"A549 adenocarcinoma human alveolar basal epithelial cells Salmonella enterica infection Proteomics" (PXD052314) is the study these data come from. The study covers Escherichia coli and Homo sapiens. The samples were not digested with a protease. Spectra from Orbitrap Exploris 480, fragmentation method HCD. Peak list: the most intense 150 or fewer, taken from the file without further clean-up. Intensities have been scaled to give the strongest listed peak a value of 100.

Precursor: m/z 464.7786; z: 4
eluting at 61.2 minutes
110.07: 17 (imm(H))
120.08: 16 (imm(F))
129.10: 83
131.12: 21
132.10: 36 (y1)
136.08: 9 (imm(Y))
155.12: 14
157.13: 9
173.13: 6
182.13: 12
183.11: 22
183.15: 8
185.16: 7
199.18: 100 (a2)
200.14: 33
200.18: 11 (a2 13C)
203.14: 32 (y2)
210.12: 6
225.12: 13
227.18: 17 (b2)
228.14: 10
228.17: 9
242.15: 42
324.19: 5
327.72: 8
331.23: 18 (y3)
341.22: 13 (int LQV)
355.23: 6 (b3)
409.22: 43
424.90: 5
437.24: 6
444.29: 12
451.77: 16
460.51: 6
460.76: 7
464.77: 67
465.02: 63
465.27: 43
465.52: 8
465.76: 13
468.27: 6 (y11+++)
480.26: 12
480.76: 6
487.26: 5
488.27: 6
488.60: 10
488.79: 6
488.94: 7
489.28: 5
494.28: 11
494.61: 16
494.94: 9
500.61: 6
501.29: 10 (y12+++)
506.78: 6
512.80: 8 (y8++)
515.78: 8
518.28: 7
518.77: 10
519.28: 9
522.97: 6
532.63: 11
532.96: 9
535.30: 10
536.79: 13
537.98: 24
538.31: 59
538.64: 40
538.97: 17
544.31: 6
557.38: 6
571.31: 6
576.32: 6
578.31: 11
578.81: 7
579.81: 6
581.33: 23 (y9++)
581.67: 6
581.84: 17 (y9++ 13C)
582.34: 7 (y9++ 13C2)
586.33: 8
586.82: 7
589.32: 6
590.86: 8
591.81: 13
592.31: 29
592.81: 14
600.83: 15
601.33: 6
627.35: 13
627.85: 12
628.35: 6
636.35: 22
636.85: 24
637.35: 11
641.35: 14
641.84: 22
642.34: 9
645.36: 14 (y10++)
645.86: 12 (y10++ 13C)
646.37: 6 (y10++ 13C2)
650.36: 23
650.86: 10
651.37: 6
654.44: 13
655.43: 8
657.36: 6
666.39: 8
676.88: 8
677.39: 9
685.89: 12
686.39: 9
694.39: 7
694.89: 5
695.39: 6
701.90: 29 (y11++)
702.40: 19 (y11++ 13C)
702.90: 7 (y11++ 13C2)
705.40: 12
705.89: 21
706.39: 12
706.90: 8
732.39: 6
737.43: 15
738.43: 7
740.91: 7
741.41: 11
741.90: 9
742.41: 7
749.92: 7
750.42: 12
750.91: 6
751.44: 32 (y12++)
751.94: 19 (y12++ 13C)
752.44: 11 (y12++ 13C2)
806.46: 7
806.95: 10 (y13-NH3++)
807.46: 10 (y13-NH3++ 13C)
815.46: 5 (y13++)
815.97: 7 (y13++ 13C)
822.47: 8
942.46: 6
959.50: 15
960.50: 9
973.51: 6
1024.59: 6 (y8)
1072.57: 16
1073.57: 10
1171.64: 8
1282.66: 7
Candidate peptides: {"LLQVLQHQRYFVKAL": 0.99}
Modified residues: none | Chemical formula: C88H142N24O20 | Error: +1.1 ppm | Cleavages seen: 9 of 14 | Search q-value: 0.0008 | From protein: Tetratricopeptide repeat protein 4 (TTC4, O95801) | Protein positions: 346-360 | Precursor neutral mass: 1855.085 Da